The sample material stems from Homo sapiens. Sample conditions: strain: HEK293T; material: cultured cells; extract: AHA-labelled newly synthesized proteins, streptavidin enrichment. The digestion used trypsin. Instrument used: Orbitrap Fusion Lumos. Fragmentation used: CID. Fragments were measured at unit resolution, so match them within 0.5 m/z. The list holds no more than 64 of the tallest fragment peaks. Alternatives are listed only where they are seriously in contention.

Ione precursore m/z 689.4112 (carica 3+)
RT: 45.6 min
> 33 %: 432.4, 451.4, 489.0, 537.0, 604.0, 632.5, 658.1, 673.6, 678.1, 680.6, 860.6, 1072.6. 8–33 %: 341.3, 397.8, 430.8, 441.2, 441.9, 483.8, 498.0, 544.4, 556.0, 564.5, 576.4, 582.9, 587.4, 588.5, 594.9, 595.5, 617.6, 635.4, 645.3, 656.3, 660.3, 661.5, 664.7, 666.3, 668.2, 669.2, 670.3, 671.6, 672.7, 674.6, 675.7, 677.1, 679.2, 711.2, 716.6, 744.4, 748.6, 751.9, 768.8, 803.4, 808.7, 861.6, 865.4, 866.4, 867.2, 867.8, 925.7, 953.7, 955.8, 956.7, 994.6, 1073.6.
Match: (tmtpro)-APAHLSLPDPQALK(tmtpro)
Estimated confidence: almost certain
Mods: a TMTpro tag on the N-terminus and a TMTpro tag on K14 | Chemical formula: C82[13C]14H158N20[15N]4O25 | Calculated mass: 2065.2181 Da | Explained intensity: 33% | Backbone bonds with an ion: 8 of 13 | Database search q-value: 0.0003 | Taxon: Homo sapiens | Neutral mass: 2065.212 Da | Residues the ladder does not order: A1-A3, S6-L7, P8-D9, P10-Q11
Annotated peaks:
ion	m/z
y1	451.4
y2	564.5
y3	635.4
y5	860.6
y7	1072.6
y7++	537.0
b3	544.4
b4++	341.3
b5++	397.8
b7	994.6
b7++	498.0
b9++	604.0
b11++	716.6
b12++	751.9
b13++	808.7
y5 13C	861.6
y7 13C	1073.6